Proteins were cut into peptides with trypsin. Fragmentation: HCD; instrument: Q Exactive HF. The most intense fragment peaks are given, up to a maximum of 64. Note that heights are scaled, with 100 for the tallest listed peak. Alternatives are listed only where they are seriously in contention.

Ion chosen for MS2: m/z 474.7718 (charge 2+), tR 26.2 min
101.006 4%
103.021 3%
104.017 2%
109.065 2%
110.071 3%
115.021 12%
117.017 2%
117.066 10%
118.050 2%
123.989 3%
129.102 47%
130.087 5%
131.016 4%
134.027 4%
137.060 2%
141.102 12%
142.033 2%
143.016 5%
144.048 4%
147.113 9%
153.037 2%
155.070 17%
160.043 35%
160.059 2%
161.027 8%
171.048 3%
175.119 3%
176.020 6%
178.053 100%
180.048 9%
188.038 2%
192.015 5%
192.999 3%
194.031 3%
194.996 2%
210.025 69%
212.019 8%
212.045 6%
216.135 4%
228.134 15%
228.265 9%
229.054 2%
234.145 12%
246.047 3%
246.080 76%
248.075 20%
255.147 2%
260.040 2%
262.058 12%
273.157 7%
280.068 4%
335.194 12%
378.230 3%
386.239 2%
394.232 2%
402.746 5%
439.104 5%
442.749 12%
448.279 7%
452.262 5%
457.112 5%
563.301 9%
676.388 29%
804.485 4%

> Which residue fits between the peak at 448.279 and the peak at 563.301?
It works out to 115.022, which fits aspartate (D) (residue mass 115.027).

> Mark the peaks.
y1 +K = 147.113, y2 +S = 234.145, y3 +T = 335.194, y4 +I = 448.279, y5 +D = 563.301, y6 +L = 676.388, y7 +K = 804.485, y7^2 = 402.746, b2 +[Carbamidomethyl]-SK = 273.157, b3 +L = 386.239, y1-H2O = 129.102, y1-NH3 = 130.087, y2-H2O = 216.135, y7-NH3^2 = 394.232, b2-H2O = 255.147, a1 = 117.066

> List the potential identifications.
[Carbamidomethyl]-SKLDITSK
Confidence in the match: high